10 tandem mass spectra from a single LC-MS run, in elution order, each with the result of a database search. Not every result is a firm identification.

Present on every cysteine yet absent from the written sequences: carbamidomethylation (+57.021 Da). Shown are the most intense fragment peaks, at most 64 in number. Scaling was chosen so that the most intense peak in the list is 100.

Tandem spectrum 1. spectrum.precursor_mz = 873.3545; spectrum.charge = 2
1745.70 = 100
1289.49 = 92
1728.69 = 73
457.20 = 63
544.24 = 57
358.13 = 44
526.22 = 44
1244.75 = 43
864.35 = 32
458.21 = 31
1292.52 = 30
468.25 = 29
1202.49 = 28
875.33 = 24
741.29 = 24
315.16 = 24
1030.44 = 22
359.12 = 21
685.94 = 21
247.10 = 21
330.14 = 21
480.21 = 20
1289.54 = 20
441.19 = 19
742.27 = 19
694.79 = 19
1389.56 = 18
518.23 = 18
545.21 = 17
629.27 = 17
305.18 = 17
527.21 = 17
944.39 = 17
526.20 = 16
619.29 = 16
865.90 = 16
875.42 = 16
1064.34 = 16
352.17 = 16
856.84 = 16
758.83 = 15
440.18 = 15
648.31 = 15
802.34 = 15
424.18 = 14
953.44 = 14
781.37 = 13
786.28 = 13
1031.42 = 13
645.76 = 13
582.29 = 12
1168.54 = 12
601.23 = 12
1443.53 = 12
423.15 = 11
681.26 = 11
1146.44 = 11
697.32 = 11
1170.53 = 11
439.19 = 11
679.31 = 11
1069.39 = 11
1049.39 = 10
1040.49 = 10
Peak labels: y4 = 468.25, y5 = 582.29, y6 = 697.32, y8 = 944.39, y9 = 1031.42, y11 = 1202.49, y12 = 1289.49, y13 2+ = 694.79, y14 2+ = 758.83, b3 = 358.13, b4 = 457.20, b5 = 544.24, b8 = 802.34, b10 = 1049.39, y6-H2O = 679.31, b4-H2O = 439.19, b4-NH3 = 440.18, b5-H2O = 526.22, b5-NH3 = 527.21, a3 = 330.14, prec-H2O 2+ = 864.35, prec = 1745.70
Assignment: DNQVSGNSSCN[Deamidated]NYTGK [80%]; DNQVSGNSSCNN[Deamidated]YTGK [10%]

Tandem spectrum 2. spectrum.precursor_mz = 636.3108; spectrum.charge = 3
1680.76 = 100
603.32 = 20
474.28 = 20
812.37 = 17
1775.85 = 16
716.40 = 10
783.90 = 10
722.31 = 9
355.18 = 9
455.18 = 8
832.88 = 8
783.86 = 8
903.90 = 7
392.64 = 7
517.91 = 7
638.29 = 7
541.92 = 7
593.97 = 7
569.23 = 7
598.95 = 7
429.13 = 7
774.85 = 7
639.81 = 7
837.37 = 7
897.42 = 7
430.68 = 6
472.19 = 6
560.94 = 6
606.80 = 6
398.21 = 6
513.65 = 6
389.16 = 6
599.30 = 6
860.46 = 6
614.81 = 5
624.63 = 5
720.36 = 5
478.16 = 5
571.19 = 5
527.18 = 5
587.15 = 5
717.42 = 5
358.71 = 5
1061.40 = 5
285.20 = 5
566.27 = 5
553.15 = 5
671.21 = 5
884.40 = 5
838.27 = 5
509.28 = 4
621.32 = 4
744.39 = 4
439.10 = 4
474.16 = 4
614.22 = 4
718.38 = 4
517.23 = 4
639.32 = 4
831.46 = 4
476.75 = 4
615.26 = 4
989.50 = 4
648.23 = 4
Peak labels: y4 = 474.28, y5 = 603.32, y6 = 716.40, y6 2+ = 358.71, y13 2+ = 783.86, y14 2+ = 812.37, y15 = 1680.76, y16 2+ = 897.42, y13-H2O 2+ = 774.85, y16-H2O = 1775.85
Assignment: LIGGQNNDTYN[Deamidated]IENGRK [30%]; LIGGQNN[Deamidated]DTYNIENGRK [25%]; LIGGQN[Deamidated]NDTYNIENGRK [20%]; LIGGQ[Deamidated]NNDTYNIENGRK [15%]

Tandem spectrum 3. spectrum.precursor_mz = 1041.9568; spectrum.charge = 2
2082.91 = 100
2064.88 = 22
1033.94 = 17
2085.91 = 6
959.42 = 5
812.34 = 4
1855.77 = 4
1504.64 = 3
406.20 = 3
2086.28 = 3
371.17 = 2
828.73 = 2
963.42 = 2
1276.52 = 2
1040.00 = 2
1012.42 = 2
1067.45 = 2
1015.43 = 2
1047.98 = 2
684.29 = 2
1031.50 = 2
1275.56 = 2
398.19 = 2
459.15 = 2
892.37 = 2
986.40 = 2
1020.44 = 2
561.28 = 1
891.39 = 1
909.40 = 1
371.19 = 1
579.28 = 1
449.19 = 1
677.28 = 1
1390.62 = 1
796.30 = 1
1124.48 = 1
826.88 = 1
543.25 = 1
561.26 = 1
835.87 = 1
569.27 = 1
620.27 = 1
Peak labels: y4 = 406.20, y5 = 569.27, y6 = 684.29, y7 = 812.34, y8 = 959.42, y11 = 1275.56, y13 = 1504.64, y16 = 1855.77, b5 = 579.28, b8 = 909.40, b10 = 1124.48, b5-H2O = 561.26, b6-NH3 = 677.28, b8-H2O = 891.39, b8-NH3 = 892.37, prec = 2082.91
Assignment: LNTSYN[Deamidated]NTNTFQDYGSSR [85%]

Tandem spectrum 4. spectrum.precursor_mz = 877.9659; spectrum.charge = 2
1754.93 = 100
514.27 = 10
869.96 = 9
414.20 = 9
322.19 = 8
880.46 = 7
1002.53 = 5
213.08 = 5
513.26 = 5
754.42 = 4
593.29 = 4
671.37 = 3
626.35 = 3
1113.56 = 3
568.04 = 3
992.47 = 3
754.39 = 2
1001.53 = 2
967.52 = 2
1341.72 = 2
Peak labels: y2 = 322.19, y9 = 1001.53, y12 = 1341.72, y12 2+ = 671.37, b5 = 414.20, b6 = 513.26, b7 = 626.35, b8 = 754.42, prec = 1754.93
Assignment: N[Deamidated]AAGVVIQPNAKPGDFR [75%]

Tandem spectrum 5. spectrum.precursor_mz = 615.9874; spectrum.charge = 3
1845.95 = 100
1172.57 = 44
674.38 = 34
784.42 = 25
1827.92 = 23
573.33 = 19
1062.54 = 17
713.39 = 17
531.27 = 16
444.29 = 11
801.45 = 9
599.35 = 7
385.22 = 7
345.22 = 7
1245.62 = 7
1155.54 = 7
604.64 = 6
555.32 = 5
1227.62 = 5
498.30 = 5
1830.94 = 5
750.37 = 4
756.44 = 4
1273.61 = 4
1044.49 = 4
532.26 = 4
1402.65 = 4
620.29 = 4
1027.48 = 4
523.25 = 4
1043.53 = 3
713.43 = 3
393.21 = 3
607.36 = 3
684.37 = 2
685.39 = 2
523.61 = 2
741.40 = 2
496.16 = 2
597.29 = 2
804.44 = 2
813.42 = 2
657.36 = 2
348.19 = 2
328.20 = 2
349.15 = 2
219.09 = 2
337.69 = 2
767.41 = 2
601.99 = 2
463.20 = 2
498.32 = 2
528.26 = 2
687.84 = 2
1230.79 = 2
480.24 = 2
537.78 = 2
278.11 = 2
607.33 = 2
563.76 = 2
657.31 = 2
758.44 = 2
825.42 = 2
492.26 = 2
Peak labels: y3 = 345.22, y4 = 444.29, y5 = 573.33, y6 = 674.38, y6 2+ = 337.69, y7 2+ = 393.21, b3 = 385.22, b4 = 498.30, b5 = 599.35, b6 = 713.39, b7 = 784.42, b9 2+ = 531.27, b10 = 1172.57, b11 = 1273.61, b12 = 1402.65, y3-NH3 = 328.20, y5-H2O = 555.32, y6-NH3 = 657.36, y9-NH3 2+ = 523.25, b6-H2O 2+ = 348.19, b7-NH3 = 767.41, b9-H2O = 1043.53, b10-NH3 = 1155.54, a7 = 756.44, a11 = 1245.62, prec = 1845.95, int. NY = 278.11, int. ANY = 349.15
Assignment: RLDITNANYQ[Ammonia-loss]TEVLGR [70%]

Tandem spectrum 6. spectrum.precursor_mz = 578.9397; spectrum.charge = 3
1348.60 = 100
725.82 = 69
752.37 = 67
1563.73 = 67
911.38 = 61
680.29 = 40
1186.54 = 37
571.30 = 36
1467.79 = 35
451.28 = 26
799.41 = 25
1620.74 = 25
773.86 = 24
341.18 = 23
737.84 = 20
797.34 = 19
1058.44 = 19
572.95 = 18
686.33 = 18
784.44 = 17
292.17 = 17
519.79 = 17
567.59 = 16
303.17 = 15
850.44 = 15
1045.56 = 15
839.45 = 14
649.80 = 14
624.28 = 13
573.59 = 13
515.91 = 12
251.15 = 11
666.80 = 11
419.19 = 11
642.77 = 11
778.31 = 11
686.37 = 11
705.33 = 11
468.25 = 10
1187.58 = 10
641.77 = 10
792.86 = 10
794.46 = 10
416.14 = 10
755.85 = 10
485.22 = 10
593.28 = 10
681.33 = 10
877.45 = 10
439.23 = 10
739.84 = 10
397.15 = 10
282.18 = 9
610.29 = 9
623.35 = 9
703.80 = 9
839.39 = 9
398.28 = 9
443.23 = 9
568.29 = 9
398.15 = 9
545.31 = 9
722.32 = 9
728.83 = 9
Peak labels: y7 = 911.38, y8 = 1058.44, y9 = 1186.54, y11 2+ = 725.82, y12 = 1563.73, y13 2+ = 839.39, b11 2+ = 642.77, y10-NH3 2+ = 666.80, y12-NH3 2+ = 773.86, int. YKF = 439.23
Assignment: GNITYKFDDN[Deamidated]DYLR [85%]

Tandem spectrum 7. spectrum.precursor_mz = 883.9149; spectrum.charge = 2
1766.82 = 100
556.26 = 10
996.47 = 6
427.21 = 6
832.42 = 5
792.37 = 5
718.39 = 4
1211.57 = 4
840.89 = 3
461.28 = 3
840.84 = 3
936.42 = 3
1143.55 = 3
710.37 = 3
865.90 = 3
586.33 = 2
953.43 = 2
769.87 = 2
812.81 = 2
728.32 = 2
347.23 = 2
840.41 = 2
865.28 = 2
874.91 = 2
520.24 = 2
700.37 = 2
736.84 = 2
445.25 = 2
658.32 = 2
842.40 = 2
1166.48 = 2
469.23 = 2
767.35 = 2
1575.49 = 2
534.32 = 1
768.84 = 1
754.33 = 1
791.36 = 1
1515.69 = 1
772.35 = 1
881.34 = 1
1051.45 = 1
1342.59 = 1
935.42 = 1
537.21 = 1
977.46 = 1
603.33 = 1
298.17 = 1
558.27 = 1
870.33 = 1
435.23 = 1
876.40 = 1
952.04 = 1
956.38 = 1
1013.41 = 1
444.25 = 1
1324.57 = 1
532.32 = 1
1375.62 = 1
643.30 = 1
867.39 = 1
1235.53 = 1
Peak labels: y3 = 347.23, y4 = 461.28, y5 = 532.32, y9 = 977.46, y11 = 1211.57, y15 2+ = 840.41, b3 = 298.17, b4 = 427.21, b5 = 556.26, b6 = 643.30, b8 = 953.43, b11 = 1235.53, y4-NH3 = 444.25, y7-NH3 = 700.37, b7-H2O = 772.35, b8-H2O = 935.42, b14-H2O = 1515.69, prec-H2O 2+ = 874.91, prec = 1766.82
Assignment: SPIEESFYD[Dehydrated]NAANLSK [40%]; SPIEES[Dehydrated]FYDNAANLSK [30%]

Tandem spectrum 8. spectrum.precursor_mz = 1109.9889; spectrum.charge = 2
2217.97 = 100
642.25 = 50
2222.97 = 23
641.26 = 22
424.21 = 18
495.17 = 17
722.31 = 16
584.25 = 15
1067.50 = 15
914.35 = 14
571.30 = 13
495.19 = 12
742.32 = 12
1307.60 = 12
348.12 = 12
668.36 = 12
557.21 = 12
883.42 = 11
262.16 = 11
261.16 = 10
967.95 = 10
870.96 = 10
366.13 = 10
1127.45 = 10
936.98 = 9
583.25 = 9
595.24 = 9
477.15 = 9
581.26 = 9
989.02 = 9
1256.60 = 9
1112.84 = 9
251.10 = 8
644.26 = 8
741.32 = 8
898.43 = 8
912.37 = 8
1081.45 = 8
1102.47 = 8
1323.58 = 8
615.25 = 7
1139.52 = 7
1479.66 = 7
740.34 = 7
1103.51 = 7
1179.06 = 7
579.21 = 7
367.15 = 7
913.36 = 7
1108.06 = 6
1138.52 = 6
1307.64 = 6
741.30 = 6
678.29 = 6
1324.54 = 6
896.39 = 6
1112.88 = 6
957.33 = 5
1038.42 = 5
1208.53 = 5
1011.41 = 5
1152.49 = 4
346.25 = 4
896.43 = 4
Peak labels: nothing assigned
Assignment: unidentified

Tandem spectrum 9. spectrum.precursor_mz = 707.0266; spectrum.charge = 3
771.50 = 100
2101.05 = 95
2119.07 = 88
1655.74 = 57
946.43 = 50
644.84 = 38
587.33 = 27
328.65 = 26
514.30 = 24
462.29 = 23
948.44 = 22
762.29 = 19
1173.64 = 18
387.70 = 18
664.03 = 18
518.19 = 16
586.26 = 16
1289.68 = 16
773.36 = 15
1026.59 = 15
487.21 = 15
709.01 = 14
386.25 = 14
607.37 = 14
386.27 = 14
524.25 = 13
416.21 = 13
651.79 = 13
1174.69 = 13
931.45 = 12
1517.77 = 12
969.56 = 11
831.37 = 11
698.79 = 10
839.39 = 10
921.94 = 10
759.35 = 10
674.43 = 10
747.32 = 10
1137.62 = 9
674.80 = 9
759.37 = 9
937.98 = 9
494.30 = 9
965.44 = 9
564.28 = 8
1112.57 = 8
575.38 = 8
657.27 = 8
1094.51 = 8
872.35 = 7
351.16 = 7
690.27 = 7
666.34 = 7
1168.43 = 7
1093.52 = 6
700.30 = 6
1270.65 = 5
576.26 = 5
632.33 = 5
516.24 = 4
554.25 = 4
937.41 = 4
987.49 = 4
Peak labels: y4 = 462.29, y5 = 575.38, y6 = 674.43, y7 = 771.50, y7 2+ = 386.25, y9 = 969.56, y10 = 1026.59, y11 = 1173.64, y11 2+ = 587.33, y12 2+ = 644.84, b7 2+ = 416.21, b8 = 946.43, b12 2+ = 674.80, y12-H2O = 1270.65, y18-NH3 2+ = 987.49, b5-H2O = 586.26, b6-H2O = 700.30, b17-NH3 2+ = 921.94, prec = 2119.07
Assignment: KDMQTNLDFGT[Dehydrated]DPVITTLK [25%]; KDMQTNLDFGTD[Dehydrated]PVITTLK [10%]

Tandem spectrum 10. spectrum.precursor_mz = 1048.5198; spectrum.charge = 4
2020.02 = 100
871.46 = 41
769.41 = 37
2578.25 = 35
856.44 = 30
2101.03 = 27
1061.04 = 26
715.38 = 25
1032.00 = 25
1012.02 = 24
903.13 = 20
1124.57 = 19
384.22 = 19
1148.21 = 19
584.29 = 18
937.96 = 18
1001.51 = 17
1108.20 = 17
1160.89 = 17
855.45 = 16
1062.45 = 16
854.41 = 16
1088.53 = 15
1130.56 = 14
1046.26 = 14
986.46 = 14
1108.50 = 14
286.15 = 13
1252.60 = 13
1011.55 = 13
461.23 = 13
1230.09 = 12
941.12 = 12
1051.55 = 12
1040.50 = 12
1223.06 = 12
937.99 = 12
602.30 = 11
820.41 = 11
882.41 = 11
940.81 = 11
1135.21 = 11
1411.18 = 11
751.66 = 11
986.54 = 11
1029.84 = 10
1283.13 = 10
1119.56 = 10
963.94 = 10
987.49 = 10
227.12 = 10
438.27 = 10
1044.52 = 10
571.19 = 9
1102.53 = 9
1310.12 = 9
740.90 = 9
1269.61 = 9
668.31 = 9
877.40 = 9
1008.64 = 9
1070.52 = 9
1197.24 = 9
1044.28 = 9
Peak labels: y14 2+ = 740.90, y15 2+ = 769.41, y17 2+ = 855.45, y19 = 2020.02, y21 2+ = 1124.57, y24 = 2578.25, y36 3+ = 1269.61, b4 = 384.22, b6 = 602.30, b7 = 715.38, b9 = 871.46, y19-H2O 2+ = 1001.51, y20-H2O = 2101.03, b6-H2O = 584.29
Assignment: NGLVSMLGVTNGNLNQSNEEVFYTAGPNTNTTHSPSILAK with an M+1 precursor [55%]; NGLVSMLGVTN[Deamidated]GNLNQSNEEVFYTAGPNTNTTHSPSILAK [15%]; NGLVSMLGVTNGNLN[Deamidated]QSNEEVFYTAGPNTNTTHSPSILAK [10%]; NGLVSMLGVTNGNLNQSN[Deamidated]EEVFYTAGPNTNTTHSPSILAK [5%]

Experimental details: The sample is from Flavobacterium johnsoniae. Conditions of this sample: medium: CYE medium. The proteins had been digested by trypsin. Analysis was carried out on timsTOF Pro.